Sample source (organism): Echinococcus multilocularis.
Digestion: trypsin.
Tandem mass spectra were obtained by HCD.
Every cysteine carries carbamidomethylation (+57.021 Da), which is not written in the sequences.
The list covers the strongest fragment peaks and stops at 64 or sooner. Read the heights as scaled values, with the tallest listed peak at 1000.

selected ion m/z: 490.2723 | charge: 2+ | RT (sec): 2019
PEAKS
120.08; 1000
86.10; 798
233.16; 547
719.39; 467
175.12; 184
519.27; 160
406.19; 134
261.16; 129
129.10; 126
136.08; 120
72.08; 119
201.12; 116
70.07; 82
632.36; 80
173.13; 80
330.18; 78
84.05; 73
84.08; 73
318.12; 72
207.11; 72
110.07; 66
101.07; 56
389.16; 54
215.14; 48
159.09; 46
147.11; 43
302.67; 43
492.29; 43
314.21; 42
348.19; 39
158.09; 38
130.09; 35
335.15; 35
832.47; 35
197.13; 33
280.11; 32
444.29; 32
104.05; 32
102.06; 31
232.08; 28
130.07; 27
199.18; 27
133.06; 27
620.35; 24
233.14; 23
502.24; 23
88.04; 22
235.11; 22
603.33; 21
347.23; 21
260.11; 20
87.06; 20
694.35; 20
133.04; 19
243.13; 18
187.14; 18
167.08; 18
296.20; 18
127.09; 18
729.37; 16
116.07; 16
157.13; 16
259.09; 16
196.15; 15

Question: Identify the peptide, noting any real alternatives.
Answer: FLSLLACR
Match confidence: 0.99
Alternatives: nothing close

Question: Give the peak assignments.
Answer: y1 (175.12), y2 (335.15), y3 (406.19), y4 (519.27), y5 (632.36), y6 (719.39), y7 (832.47), b2 (261.16), b3 (348.19), y1-NH3 (158.09), y2-NH3 (318.12), y3-NH3 (389.16), y4-NH3 (502.24), b3-H2O (330.18), a2 (233.16), internal-LS-CO (173.13), internal-LS (201.12), internal-AC (232.08), internal-LSL-H2O (296.20), internal-LSL (314.21), L/I immonium (86.10), F immonium (120.08), C(cam) immonium (133.04)

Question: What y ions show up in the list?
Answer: y1, y2, y3, y4, y5, y6 and y7.

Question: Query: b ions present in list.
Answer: b2 and b3.